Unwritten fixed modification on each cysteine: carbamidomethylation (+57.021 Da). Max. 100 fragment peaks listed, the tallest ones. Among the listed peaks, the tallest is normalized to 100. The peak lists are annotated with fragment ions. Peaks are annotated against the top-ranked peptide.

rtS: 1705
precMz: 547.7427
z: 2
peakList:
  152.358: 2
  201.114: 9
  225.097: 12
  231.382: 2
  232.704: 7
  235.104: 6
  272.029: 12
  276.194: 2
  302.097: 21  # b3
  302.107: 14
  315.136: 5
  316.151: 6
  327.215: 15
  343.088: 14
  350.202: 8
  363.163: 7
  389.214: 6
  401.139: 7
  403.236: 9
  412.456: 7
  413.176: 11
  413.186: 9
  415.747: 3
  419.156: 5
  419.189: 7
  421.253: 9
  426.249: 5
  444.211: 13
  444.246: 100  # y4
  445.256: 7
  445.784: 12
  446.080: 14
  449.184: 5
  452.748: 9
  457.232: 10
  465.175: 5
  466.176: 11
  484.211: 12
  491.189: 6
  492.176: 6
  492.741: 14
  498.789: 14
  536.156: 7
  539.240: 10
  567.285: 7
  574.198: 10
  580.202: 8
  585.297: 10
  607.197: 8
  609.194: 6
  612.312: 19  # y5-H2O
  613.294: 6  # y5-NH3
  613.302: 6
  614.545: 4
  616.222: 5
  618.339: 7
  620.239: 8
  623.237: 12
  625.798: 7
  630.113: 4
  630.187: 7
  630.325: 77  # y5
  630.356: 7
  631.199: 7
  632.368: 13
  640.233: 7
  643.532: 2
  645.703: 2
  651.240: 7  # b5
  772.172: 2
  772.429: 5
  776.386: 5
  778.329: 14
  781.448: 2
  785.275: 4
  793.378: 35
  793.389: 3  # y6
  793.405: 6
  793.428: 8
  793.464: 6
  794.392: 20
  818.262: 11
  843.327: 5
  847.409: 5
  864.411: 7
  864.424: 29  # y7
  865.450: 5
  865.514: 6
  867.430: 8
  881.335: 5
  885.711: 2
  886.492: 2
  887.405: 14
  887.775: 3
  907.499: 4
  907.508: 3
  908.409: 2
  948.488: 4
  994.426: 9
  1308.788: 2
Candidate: DDAYWPEAK - 0.99
Mods: none
Molecular formula: C50H67N11O17
Monoisotopic mass: 1093.4716 Da
Precursor error: -0.7 ppm
Share of listed intensity explained: 27%
Cleavages seen: 4 of 8
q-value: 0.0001
Protein's organism: Homo sapiens
Neutral mass: 1093.471 Da
Order not shown by the fragments: P6-K9

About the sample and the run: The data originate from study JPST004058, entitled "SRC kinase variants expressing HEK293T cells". Material from Homo sapiens was analysed. Recorded for this sample: strain: HEK293T; material: cell lysate; extract: TiO2 phosphopeptide enrichment. Protease: trypsin.